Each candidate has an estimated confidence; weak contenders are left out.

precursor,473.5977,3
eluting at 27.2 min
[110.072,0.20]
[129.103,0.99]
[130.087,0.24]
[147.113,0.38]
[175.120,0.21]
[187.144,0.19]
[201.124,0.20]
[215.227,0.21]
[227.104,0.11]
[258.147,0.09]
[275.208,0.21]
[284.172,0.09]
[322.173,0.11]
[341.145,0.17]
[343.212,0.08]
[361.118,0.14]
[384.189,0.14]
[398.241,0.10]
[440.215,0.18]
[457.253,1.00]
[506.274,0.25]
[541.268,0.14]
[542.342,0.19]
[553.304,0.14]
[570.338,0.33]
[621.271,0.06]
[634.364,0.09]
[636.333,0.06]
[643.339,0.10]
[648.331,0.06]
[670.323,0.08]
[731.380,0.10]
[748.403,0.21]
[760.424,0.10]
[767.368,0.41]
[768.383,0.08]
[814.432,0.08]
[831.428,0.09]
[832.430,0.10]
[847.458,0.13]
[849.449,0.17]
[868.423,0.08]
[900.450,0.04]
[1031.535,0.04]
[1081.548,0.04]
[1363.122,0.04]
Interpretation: RVSNITNDMIKK
Conf.: almost certain
Other candidates: none close
PTMs: none
Molecular formula: C59H107N19O19S
Calculated monoisotopic mass: 1417.7711 Da
Precursor error: +0.1 ppm
Intensity explained: 52%
Bonds covered: 8 of 11
Taxon: Plasmodium falciparum
Precursor neutral mass: 1417.771 Da
Order not shown by the fragments: R1-S3, M9-I10
Assigned peaks: 147.113 -> y(1), 275.208 -> y(2), 634.364 -> y(5), 748.403 -> y(6), 849.449 -> y(7), 343.212 -> b(3), 457.253 -> b(4), 570.338 -> b(5), 900.450 -> b(8), 129.103 -> y(1)-H2O, 130.087 -> y(1)-NH3, 731.380 -> y(6)-NH3, 832.430 -> y(7)-NH3, 542.342 -> a(5), 361.118 -> internal-NDM

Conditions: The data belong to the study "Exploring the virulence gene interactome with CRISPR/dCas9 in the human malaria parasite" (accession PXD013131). The sample was prepared from Plasmodium falciparum 3D7. Sample details: strain: 3D7. Proteolysis: trypsin. Acquisition: HCD on Q Exactive HF-X.